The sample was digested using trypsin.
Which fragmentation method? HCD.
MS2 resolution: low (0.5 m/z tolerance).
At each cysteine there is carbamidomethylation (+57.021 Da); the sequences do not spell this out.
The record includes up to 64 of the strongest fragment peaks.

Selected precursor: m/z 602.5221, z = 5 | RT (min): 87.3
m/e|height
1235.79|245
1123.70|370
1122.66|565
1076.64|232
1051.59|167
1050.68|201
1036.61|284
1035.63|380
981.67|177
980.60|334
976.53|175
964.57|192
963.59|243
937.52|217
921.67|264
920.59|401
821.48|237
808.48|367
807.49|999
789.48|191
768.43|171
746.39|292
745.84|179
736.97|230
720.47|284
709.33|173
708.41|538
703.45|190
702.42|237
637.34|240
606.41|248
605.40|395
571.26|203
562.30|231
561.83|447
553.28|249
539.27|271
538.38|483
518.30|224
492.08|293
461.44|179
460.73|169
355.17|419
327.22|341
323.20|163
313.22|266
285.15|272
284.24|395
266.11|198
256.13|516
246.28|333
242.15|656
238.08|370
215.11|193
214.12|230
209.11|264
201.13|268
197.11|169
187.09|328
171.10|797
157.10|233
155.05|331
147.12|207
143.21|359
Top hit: unassigned
Measured neutral mass: 3007.574 Da